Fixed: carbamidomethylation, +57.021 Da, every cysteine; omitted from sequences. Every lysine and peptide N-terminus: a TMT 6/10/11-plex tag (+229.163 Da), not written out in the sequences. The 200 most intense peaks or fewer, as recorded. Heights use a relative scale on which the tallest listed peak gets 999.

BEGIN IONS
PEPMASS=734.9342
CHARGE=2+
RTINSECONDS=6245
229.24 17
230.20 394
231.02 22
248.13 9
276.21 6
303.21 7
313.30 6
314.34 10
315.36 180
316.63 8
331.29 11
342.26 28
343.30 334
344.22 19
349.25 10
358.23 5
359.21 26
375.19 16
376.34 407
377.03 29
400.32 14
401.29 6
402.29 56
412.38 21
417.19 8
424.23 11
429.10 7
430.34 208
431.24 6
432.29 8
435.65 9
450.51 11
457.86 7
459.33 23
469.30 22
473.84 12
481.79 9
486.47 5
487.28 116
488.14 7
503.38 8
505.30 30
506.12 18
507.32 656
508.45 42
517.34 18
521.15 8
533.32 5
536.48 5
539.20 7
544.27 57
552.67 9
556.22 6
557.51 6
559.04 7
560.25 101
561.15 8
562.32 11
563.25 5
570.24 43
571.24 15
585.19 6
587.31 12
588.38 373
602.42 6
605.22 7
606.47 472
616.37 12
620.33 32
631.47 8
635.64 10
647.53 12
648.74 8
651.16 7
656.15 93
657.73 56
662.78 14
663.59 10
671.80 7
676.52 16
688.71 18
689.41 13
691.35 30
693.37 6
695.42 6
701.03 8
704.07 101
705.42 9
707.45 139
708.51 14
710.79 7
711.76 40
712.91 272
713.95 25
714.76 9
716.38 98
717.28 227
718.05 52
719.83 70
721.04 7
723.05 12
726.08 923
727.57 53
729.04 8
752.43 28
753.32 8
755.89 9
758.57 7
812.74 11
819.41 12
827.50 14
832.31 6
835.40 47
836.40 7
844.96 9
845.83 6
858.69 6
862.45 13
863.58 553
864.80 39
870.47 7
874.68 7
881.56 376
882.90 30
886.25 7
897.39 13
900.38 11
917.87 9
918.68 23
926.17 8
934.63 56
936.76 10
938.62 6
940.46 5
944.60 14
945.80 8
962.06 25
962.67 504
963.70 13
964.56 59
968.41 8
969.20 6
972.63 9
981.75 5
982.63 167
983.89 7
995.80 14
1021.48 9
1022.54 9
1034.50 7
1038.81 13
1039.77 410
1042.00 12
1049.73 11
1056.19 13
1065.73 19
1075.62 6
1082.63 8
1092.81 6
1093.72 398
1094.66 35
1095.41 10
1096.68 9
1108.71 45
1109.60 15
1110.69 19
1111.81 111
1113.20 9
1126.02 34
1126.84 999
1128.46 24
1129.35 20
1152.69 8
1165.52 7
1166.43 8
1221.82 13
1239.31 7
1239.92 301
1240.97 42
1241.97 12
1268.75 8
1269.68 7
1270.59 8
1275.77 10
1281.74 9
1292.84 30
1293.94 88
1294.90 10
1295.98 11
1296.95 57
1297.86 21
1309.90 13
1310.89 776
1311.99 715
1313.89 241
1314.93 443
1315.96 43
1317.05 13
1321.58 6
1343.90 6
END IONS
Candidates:
#1 LSGTFQVMK	0.99
Elemental formula: C61[13C]8H115N13[15N]2O17S | Calculated mass: 1467.8525 Da | Mass error: +0.9 ppm | Share of listed intensity explained: 55% | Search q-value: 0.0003 | Taxon: Paratrimastix pyriformis | Stretches of unproven order: F5-Q6
Ion assignments:
1126.84 y8
726.08 p-H2O^2
507.32 y2
863.58 b6
962.67 b7
606.47 y3
1039.77 y7
376.34 y1
1093.72 b8
881.56 y5
588.38 b4
343.30 b1
430.34 b2
315.36 a1
982.63 y6
707.45 a5
487.28 b3
964.56 y6-H2O
402.29 a2
934.63 a7
1108.71 y8-H2O
508.45 y2 iso1
1094.66 b8 iso1
459.33 a3
469.30 b3-H2O
412.38 b2-H2O
1109.60 y8-H2O iso1
963.70 b7 iso1
488.14 b3 iso1
431.24 b2 iso1

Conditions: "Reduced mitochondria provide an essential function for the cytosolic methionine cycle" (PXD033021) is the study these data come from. Origin (species): Paratrimastix pyriformis. Recorded for this sample: material: cells; tmt channels: differential centrifugation subcellular fractions (LOPIT). Digestion was done with trypsin. Peptides were fragmented with CID and the spectra were recorded on Orbitrap Fusion. MS2 resolution: low (0.5 m/z tolerance).